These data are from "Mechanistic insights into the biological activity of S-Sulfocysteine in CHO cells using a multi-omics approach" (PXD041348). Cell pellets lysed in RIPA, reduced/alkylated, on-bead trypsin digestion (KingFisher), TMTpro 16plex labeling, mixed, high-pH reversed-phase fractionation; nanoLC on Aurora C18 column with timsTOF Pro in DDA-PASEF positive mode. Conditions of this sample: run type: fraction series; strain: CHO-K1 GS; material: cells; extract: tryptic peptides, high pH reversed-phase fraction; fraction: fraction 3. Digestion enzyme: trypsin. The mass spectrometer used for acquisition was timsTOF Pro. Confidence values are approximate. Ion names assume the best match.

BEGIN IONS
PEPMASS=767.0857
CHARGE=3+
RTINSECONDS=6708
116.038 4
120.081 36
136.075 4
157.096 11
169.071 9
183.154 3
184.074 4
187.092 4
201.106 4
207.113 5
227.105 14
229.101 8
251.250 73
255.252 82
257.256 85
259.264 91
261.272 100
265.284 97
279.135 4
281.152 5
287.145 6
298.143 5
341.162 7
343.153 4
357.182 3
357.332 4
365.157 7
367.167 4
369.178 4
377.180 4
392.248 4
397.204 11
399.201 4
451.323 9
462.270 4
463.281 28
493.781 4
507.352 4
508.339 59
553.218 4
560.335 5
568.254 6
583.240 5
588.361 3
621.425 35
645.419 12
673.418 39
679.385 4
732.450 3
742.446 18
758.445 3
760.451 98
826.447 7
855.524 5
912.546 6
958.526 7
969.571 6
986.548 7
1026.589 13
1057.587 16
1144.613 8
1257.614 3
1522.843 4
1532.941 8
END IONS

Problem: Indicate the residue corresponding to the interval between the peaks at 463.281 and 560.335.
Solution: Measured gap 97.054 versus residue mass 97.053: a match to proline (P).

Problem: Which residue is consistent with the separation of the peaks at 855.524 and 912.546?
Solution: Gap: 57.022 | Match: glycine (G) | Residue mass: 57.021

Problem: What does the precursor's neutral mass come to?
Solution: The neutral mass is 2298.235 Da, from (m/z − 1.00728) × 3.

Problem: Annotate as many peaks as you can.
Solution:
760.451 → b5
508.339 → y2
673.418 → b4
120.081 → imm. F
621.425 → y3
463.281 → b2
742.446 → b5-H2O
1057.587 → b8
1026.589 → y8
451.323 → y1
1144.613 → b9
986.548 → b7
912.546 → y6
969.571 → y7
855.524 → y5
560.335 → b3
392.248 → b1

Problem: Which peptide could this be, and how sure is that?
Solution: (+304.21)-SAPLSPEASEGGGSFLGK(+304.21)
Match confidence: 99%
Other possibilities: nothing close

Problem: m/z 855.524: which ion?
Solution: m/z 855.524 is labelled y5, which refers to the last 5 residues (SFLGK), charge 1+.

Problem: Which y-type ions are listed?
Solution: y1, y2, y3, y5, y6, y7 and y8.

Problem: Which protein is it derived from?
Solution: Endonuclease domain containing 1 (Endod1, A0A061I7Y2), residues 313 to 330 (shared; other genes: 1).